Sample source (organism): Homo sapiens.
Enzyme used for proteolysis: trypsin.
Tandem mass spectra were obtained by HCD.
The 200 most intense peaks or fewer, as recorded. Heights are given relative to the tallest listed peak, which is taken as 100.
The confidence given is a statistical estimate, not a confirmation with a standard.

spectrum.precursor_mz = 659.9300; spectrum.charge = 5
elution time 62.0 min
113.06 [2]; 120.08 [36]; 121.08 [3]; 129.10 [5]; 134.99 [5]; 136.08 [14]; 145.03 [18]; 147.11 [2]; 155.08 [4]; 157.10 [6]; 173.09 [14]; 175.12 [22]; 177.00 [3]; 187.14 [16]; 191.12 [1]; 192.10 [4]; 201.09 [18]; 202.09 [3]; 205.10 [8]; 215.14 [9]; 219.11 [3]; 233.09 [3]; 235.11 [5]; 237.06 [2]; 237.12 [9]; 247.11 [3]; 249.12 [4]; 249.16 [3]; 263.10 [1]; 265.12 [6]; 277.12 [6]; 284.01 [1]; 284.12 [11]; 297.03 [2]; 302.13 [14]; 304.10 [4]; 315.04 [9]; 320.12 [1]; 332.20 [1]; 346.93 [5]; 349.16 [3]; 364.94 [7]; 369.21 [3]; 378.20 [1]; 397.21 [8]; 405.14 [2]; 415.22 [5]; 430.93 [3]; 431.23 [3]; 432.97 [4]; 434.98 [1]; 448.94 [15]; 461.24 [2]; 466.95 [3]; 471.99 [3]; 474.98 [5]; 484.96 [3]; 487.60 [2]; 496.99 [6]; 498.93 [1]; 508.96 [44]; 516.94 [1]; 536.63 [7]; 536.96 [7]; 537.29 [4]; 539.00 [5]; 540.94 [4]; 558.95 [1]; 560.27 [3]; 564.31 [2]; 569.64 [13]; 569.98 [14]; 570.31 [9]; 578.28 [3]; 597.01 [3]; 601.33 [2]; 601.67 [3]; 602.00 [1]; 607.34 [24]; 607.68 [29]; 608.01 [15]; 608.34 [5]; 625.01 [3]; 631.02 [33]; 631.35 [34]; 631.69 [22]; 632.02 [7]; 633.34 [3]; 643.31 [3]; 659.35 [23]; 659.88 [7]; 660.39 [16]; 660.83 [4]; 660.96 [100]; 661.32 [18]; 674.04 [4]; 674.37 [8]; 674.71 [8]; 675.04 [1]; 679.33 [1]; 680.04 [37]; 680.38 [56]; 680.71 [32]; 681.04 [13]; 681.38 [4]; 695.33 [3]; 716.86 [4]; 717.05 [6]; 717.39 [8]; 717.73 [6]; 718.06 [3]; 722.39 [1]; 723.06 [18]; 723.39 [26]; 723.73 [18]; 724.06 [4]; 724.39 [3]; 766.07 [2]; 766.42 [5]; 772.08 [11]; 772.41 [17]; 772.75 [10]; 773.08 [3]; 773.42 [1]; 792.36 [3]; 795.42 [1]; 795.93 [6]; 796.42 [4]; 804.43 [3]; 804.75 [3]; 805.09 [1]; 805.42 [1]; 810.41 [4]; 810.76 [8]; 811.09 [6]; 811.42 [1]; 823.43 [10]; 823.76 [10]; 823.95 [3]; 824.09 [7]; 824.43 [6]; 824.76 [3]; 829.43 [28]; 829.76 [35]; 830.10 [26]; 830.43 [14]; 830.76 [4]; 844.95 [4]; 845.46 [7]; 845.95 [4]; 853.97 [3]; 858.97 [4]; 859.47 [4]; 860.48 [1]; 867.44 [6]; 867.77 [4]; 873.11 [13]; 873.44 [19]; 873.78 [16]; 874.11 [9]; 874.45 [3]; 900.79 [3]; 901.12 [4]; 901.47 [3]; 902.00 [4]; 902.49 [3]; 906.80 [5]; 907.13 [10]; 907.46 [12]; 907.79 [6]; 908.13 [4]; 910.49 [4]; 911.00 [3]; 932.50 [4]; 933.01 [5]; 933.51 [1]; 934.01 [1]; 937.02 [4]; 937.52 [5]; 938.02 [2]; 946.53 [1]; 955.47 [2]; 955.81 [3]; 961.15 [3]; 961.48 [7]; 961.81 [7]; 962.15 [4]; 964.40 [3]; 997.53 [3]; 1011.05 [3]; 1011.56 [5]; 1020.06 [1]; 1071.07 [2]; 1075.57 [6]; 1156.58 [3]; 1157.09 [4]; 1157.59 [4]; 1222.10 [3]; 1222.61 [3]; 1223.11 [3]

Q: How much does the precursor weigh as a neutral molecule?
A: It comes to 3294.614 Da, via (m/z − 1.00728) × 5.

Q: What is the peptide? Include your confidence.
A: AETLYTMGDFEFALVFYHRGYKLRPDR
Certainty: fairly high

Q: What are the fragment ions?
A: 680.38: y16^3 13C; 680.04: y16^3; 120.08: immonium F; 829.76: y20^3 13C; 631.35: y15^3 13C; 631.02: y15^3; 680.71: y16^3 13C2; 607.68: y14^3 13C; 829.43: y20^3; 723.39: y17^3 13C; 830.10: y20^3 13C2; 607.34: y14^3; 631.69: y15^3 13C2; 175.12: y1; 873.44: y21^3 13C; 723.06: y17^3; 201.09: b2; 723.73: y17^3 13C2; 772.41: y18^3 13C; 873.78: y21^3 13C2; 187.14: TL-28 internal; 608.01: y14^3 13C2; 830.43: y20^3 13C3; 136.08: immonium Y; 173.09: a2; 302.13: b3; 569.98: y13^3 13C; 681.04: y16^3 13C3; 569.64: y13^3; 873.11: y21^3; 284.12: b3-18; 772.08: y18^3; 772.75: y18^3 13C2; 215.14: TL internal; 570.31: y13^3 13C2; 237.12: YT-28 internal; 874.11: y21^3 13C3; 205.10: TM-28 internal; 397.21: b4-18; 961.81: y23^3 13C2; 536.63: y12^3; 632.02: y15^3 13C3; 536.96: y12^3 13C; 961.48: y23^3 13C; 845.46: y13-17^2; 277.12: FE internal; 265.12: YT internal; 1075.57: y17-17^2; 795.93: y12-17^2; 608.34: y14^3 13C3; 937.52: y15-17^2; 235.11: DF-28 internal; 906.80: y22^3; 1011.56: y16-17^2 13C; 415.22: b4; 537.29: y12^3 13C2; 249.12: FE-28 internal; 962.15: y23^3 13C3; 845.95: y13-17^2 13C; 902.00: y14-17^2; 810.41: y19^3; 937.02: y15-18^2; 724.06: y17^3 13C3; 844.95: y13-18^2; 304.10: MGD internal; 560.27: b5-18; 1011.05: y16-17^2; 219.11: FA internal; 964.40: b9-18; 233.09: TM internal; 804.43: y12^2; 247.11: YT-18 internal; 121.08: immonium F 13C; 792.36: b7-18; 853.97: y13^2; 202.09: b2 13C; 578.28: b5; 961.15: y23^3; 773.08: y18^3 13C3; 461.24: EFAL internal; 405.14: TMGD internal; 938.02: y15-17^2 13C; 487.60: y11^3; 795.42: y12-18^2; 378.20: TLY internal; 332.20: FAL internal; 320.12: GDF internal; 722.39: y11-17^2; 263.10: DF internal; 679.33: b6; 191.12: FA-28 internal

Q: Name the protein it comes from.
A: Outer dynein arm-docking complex subunit 4 (ODAD4, Q96NG3), residues 88 to 114.

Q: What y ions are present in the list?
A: y1, y11, y12, y13, y14, y15, y16, y17, y18, y19, y20, y21, y22 and y23.